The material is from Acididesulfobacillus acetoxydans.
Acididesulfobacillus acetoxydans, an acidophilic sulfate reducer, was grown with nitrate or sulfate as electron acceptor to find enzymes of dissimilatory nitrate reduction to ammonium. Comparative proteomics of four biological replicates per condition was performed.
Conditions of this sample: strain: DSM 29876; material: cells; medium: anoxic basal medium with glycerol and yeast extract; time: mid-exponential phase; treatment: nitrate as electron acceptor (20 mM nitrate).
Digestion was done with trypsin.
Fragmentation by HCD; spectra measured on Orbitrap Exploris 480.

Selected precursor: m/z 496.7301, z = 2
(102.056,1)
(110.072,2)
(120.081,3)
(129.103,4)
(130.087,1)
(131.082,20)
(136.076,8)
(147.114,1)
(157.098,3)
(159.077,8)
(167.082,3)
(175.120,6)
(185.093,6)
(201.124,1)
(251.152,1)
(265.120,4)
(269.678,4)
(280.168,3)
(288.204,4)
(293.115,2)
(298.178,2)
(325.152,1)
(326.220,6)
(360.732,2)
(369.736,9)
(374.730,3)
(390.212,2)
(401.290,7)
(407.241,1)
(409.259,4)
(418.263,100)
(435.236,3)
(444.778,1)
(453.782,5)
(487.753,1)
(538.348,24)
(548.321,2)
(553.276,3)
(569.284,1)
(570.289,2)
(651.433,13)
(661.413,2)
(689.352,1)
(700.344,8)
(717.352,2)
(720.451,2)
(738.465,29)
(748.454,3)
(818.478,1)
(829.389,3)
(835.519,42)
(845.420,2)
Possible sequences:
  YEFYSQR (90%)
Modified residues: none
Molecular formula: C46H61N11O14
Calculated monoisotopic mass: 991.4399 Da
Mass error: +5.7 ppm
Share of listed intensity explained: 11%
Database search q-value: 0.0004
Precursor neutral mass: 991.446 Da
Annotated peaks: 102.056 [imm. E], 120.081 [imm. F], 136.076 [imm. Y], 175.120 [y1], 265.120 [a2], 293.115 [b2], 390.212 [y3], 553.276 [y4], 700.344 [y5], 829.389 [y6]